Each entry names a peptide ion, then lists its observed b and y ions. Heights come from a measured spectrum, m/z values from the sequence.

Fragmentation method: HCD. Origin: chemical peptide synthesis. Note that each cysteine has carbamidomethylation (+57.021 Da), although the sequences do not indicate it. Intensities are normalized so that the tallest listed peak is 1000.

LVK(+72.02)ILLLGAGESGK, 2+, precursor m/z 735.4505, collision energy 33
Ion at 1257.741, int. 293 y12
Ion at 1057.625, int. 591 y11
Ion at 944.541, int. 932 y10
Ion at 831.457, int. 589 y9
Ion at 752.528, int. 55 b6
Ion at 718.373, int. 596 y8
Ion at 639.444, int. 181 b5
Ion at 605.289, int. 843 y7
Ion at 548.267, int. 130 y6
Ion at 526.360, int. 257 b4
Ion at 477.230, int. 281 y5
Ion at 420.209, int. 69 y4
Ion at 413.276, int. 1000 b3
Ion at 291.166, int. 227 y3
Ion at 213.160, int. 104 b2
Ion at 204.134, int. 64 y2
Ion at 147.113, int. 87 y1

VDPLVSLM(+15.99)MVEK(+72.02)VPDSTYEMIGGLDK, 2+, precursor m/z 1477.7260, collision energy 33
Ion at 1425.657, int. 1000 y13
Ion at 1213.577, int. 333 y11
Ion at 862.434, int. 236 y8
Ion at 733.391, int. 206 y7
Ion at 724.424, int. 179 b7
Ion at 602.351, int. 226 y6
Ion at 489.267, int. 479 y5
Ion at 425.239, int. 274 b4
Ion at 312.155, int. 192 b3

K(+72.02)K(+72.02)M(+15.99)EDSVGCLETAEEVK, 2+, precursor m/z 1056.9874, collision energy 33
Ion at 918.478, int. 314 y8
Ion at 792.344, int. 325 b5
Ion at 676.351, int. 587 y6
Ion at 575.304, int. 357 y5
Ion at 548.275, int. 349 b3
Ion at 401.239, int. 1000 b2
Ion at 375.224, int. 236 y3

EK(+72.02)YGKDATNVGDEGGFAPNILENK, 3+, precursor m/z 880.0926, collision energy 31
Ion at 1811.808, int. 38 b17
Ion at 1740.771, int. 15 b16
Ion at 1593.703, int. 22 b15
Ion at 1479.660, int. 22 b13
Ion at 1460.702, int. 59 y14
Ion at 1288.653, int. 24 y12
Ion at 1246.582, int. 34 b23^2
Ion at 1235.590, int. 26 b11
Ion at 1178.569, int. 104 b10
Ion at 1159.611, int. 402 y11
Ion at 1102.589, int. 337 y10
Ion at 1079.500, int. 140 b9
Ion at 1073.524, int. 58 y21^2
Ion at 1068.498, int. 30 b20^2
Ion at 1045.568, int. 160 y9
Ion at 980.966, int. 64 y19^2
Ion at 965.457, int. 96 b8
Ion at 898.499, int. 385 y8
Ion at 827.462, int. 1000 y7
Ion at 793.373, int. 79 b6
Ion at 780.389, int. 17 y15^2
Ion at 730.409, int. 77 y6
Ion at 702.344, int. 138 y13^2
Ion at 678.346, int. 237 b5
Ion at 675.812, int. 12 b12^2
Ion at 616.366, int. 66 y5
Ion at 503.282, int. 320 y4
Ion at 449.753, int. 44 y8^2
Ion at 414.235, int. 179 y7^2
Ion at 390.198, int. 309 y3
Ion at 330.166, int. 262 b2
Ion at 261.156, int. 279 y2
Ion at 147.113, int. 361 y1
Ion at 131.081, int. 35 y2^2

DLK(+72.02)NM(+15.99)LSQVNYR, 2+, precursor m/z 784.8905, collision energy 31
Ion at 1140.547, int. 397 y9
Ion at 1026.504, int. 140 y8
Ion at 1018.487, int. 24 b8
Ion at 879.468, int. 386 y7
Ion at 803.397, int. 47 b6
Ion at 766.384, int. 537 y6
Ion at 690.313, int. 290 b5
Ion at 679.352, int. 186 y5
Ion at 616.303, int. 20 b10^2
Ion at 570.777, int. 58 y9^2
Ion at 551.294, int. 855 y4
Ion at 543.277, int. 79 b4
Ion at 452.225, int. 175 y3
Ion at 429.234, int. 627 b3
Ion at 338.182, int. 253 y2
Ion at 229.118, int. 373 b2
Ion at 175.119, int. 1000 y1

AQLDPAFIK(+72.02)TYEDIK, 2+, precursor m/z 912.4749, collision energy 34
Ion at 1624.847, int. 52 y13
Ion at 1511.763, int. 105 y12
Ion at 1396.736, int. 465 y11
Ion at 1299.683, int. 72 y10
Ion at 1228.646, int. 184 y9
Ion at 1081.578, int. 207 y8
Ion at 968.494, int. 302 y7
Ion at 768.377, int. 257 y6
Ion at 743.372, int. 36 b7
Ion at 698.872, int. 47 y11^2
Ion at 667.330, int. 135 y5
Ion at 596.304, int. 30 b6
Ion at 525.267, int. 13 b5
Ion at 504.266, int. 66 y4
Ion at 428.214, int. 83 b4
Ion at 375.224, int. 68 y3
Ion at 313.187, int. 114 b3
Ion at 260.197, int. 132 y2
Ion at 200.103, int. 1000 b2
Ion at 147.113, int. 114 y1

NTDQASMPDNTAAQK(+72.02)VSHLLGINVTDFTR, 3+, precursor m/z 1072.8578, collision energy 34
Ion at 1971.066, int. 63 y17
Ion at 1900.029, int. 59 y16
Ion at 1771.970, int. 121 y15
Ion at 1571.854, int. 259 y14
Ion at 1501.238, int. 12 y27^2
Ion at 1472.786, int. 591 y13
Ion at 1385.754, int. 263 y12
Ion at 1379.695, int. 80 y25^2
Ion at 1344.177, int. 164 y24^2
Ion at 1300.661, int. 117 y23^2
Ion at 1289.632, int. 4 b24^2
Ion at 1248.695, int. 384 y11
Ion at 1235.140, int. 1000 y22^2
Ion at 1186.614, int. 54 y21^2
Ion at 1135.611, int. 594 y10
Ion at 1129.100, int. 156 y20^2
Ion at 1072.079, int. 70 y19^2
Ion at 1022.527, int. 769 y9
Ion at 1021.555, int. 109 y18^2
Ion at 986.037, int. 138 y17^2
Ion at 965.505, int. 107 y8
Ion at 950.518, int. 52 y16^2
Ion at 886.489, int. 55 y15^2
Ion at 852.421, int. 453 y7
Ion at 786.431, int. 18 y14^2
Ion at 748.293, int. 54 b7
Ion at 738.378, int. 98 y6
Ion at 736.896, int. 15 y13^2
Ion at 693.380, int. 24 y12^2
Ion at 639.310, int. 188 y5
Ion at 617.253, int. 121 b6
Ion at 568.309, int. 5 y10^2
Ion at 538.262, int. 94 y4
Ion at 530.221, int. 262 b5
Ion at 483.256, int. 5 y8^2
Ion at 459.183, int. 244 b4
Ion at 423.235, int. 549 y3
Ion at 331.125, int. 213 b3
Ion at 276.167, int. 67 y2
Ion at 216.098, int. 651 b2
Ion at 175.119, int. 147 y1